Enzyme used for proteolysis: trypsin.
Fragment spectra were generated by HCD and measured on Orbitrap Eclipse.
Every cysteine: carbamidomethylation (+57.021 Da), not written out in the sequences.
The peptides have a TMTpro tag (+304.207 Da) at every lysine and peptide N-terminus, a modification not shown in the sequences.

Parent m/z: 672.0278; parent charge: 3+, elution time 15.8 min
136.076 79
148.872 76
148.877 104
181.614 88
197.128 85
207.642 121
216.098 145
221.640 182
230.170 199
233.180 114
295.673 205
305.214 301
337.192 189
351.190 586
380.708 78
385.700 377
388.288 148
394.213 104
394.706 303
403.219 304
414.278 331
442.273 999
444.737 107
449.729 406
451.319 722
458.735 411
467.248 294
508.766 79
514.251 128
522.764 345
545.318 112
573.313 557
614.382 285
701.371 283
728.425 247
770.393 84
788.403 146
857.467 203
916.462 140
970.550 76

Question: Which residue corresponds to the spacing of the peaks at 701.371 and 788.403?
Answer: Delta = 87.032; match: serine (S) (residue mass 87.032).

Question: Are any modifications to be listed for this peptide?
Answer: Modifications to report: none.

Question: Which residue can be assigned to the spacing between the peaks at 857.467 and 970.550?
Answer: Gap: 113.083 | Match: leucine or isoleucine (L/I) | Residue mass: 113.084

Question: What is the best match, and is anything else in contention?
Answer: HMQSQQLENYK
Estimated confidence: 0.99

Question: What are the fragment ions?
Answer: b(1) = 442.273 | y(1) = 451.319 | b(3)++ = 351.190 | b(2) = 573.313 | b(5)++ = 458.735 | b(5)-H2O++ = 449.729 | b(4)-H2O++ = 385.700 | b(6)++ = 522.764 | a(1) = 414.278 | b(4)++ = 394.706 | tag ion = 305.214 | y(2) = 614.382 | b(3) = 701.371 | y(3) = 728.425 | y(4) = 857.467 | b(1)++ = 221.640 | b(4) = 788.403 | int(QS) = 216.098 | b(5) = 916.462 | b(6)-NH3++ = 514.251 | a(2) = 545.318 | b(4)-H2O = 770.393 | imm. Y = 136.076 | y(5) = 970.550

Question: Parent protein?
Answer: Dysbindin (DTNBP1, Q96EV8), residues 149 to 159.

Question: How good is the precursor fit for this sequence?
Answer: The error is +0.8 ppm, given a calculated m/z of 672.0272.

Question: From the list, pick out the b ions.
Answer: b1, b2, b3, b4, b5 and b6.